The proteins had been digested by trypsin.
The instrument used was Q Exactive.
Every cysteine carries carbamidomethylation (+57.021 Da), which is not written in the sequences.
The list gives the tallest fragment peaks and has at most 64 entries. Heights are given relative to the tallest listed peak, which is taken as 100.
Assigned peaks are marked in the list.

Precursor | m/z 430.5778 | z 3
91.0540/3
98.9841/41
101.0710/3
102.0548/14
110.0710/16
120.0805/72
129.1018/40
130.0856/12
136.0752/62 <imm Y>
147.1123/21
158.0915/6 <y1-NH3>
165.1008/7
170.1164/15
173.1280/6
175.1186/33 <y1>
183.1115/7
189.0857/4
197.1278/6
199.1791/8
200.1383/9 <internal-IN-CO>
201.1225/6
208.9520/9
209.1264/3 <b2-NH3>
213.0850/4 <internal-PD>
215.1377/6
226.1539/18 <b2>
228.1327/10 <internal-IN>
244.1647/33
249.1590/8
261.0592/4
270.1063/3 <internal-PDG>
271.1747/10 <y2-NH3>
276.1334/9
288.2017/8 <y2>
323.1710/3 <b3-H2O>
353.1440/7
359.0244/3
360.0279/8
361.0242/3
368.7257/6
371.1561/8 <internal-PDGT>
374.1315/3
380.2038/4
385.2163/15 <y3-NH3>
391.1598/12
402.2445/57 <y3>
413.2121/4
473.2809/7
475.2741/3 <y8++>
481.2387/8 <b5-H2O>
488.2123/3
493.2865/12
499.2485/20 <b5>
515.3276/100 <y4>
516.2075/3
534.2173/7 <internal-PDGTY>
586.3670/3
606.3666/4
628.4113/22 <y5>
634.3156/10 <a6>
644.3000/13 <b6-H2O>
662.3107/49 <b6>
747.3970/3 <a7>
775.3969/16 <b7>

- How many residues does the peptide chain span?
  11 residues.

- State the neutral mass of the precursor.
  The value is 1288.712 Da, the product of (m/z − 1.00728) and 3.

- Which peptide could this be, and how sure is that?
  KPDGTYIINLR
ID confidence: 0.99

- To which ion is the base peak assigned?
  The peak at m/z 515.3276 is the ion y4, which here means the last 4 residues (INLR), charge 1+.

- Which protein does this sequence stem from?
  Small ribosomal subunit protein uS2 (MEDL_14348, A0A8S3QVR3), residues 9 to 19.

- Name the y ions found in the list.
  y1, y2, y3, y4, y5 and y8.